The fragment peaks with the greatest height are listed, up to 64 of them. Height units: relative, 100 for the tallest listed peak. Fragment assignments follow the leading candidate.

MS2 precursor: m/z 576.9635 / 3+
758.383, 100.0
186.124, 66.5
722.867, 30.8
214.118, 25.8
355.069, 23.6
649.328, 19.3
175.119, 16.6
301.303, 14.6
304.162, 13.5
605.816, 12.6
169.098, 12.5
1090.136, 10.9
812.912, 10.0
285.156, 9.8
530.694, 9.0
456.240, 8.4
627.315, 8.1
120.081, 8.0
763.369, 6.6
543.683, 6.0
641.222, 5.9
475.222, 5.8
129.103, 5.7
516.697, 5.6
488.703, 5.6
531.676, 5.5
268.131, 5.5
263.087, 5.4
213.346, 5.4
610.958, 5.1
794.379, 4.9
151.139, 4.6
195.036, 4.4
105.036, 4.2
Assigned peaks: 120.081 [imm. F] | 175.119 [y1] | 186.124 [a2] | 214.118 [b2] | 268.131 [b3-NH3] | 285.156 [b3] | 304.162 [y2] | 456.240 [y8++] | 605.816 [y11++] | 627.315 [y5] | 649.328 [y12++] | 722.867 [y13++] | 758.383 [y14++]
Suggested sequence: NVAFSVAEGARPPEER, very high, 99%
Molecular formula: C74H117N23O25
Calculated mass: 1727.8591 Da
Explained intensity: 67%
Cleavages seen: 8 of 15
Species: Homo sapiens
Precursor neutral mass: 1727.869 Da
Cleavage: one end was not made by the enzyme

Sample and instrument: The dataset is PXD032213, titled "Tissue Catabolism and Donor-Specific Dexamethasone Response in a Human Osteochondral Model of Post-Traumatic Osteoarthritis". Taxonomy: Homo sapiens. Experimental condition: material: articular cartilage; clinical group: normal (Collins grade 0-1); treatment: no treatment; time: 21 days culture; medium: low-glucose phenol red-free DMEM. Digestion of the proteins employed trypsin. Note that the data were acquired on Q Exactive HF-X with HCD fragmentation.